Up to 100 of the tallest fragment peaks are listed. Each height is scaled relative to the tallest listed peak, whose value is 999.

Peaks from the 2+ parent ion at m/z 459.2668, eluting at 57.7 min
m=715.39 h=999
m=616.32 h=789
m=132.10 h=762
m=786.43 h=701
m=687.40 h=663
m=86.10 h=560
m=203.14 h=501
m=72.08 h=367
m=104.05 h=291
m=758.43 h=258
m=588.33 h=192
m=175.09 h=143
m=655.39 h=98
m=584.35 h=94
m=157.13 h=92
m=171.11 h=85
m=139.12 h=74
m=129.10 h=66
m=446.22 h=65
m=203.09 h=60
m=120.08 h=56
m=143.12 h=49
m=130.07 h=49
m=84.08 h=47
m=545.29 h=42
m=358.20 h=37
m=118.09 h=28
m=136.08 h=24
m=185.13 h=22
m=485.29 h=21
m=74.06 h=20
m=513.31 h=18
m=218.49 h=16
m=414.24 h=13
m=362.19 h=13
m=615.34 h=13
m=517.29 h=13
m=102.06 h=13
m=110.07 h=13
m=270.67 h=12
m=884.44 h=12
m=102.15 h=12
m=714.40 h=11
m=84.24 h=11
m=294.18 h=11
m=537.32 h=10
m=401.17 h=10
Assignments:
| m/z | ion |
|---|---|
| 132.10 | y1 +L |
| 203.14 | y2 +A |
| 203.09 | b2 +MA |
| 446.22 | b4 +SR |
| 545.29 | b5 +V |
| 616.32 | b6 +A |
| 715.39 | b7 +V |
| 358.20 | b7^2 |
| 786.43 | b8 +A |
| 185.13 | y2-18 |
| 175.09 | a2 |
| 517.29 | a5 |
| 588.33 | a6 |
| 687.40 | a7 |
| 758.43 | a8 |
| 143.12 | VA-28 internal |
| 171.11 | VA internal |
| 72.08 | imm(V) |
| 86.10 | imm(L/I) |
| 104.05 | imm(M) |
Call: MASRVAVAL
P(correct): 98%
Calculated monoisotopic mass: 916.5164 Da
Precursor mass error: +2.9 ppm
Explained intensity: 88%
Cleavages seen: 6 of 8
Organism: Homo sapiens
Order not fixed by the main ion series: M1-A2, S3-R4

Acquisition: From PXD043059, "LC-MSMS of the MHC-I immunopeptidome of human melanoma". Source species: Homo sapiens. Recorded for this sample: extract: MHC class I immunoprecipitated peptides. Measurement was carried out with no protease digestion. Spectrometer: orbitrap.